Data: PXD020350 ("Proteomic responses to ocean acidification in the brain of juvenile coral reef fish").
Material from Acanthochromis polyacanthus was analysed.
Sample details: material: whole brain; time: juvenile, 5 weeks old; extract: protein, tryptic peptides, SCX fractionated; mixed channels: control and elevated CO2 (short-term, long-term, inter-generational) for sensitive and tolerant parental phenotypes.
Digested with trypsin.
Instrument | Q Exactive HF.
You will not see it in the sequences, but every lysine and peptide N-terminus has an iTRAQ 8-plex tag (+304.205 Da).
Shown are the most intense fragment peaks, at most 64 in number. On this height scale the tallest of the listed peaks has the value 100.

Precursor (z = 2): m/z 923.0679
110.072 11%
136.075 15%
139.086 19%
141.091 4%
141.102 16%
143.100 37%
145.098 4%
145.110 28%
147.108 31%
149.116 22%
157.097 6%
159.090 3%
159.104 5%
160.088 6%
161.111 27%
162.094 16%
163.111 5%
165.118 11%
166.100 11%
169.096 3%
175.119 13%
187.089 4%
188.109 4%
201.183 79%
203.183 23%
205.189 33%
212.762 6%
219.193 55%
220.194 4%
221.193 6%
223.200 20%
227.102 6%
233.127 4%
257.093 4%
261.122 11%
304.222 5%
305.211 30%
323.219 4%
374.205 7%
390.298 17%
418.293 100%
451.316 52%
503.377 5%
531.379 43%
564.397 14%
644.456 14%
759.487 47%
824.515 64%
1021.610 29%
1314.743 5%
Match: LILDYVPYIK
Certainty: very high
PTMs: only the fixed ones | Calculated mass: 1844.1273 Da | Precursor mass error: -3.3 ppm | Cleavages seen: 7 of 9 | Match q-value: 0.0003 | Source protein: Cytochrome b-c1 complex subunit 10-like (A0A3Q1EJZ3) | Position in protein: 44-53 | Observed mass: 1844.121 Da
Peak labels: {"b1": 418.293, "y4": 824.515, "y1": 451.316, "b4": 759.487, "b2": 531.379, "tag ion": 305.211, "b6": 1021.610, "a1": 390.298, "immonium Y": 136.075, "y2": 564.397, "b3": 644.456, "int PY": 261.122, "int PYI": 374.205, "a2": 503.377, "y8": 1314.743, "int PY-CO": 233.127}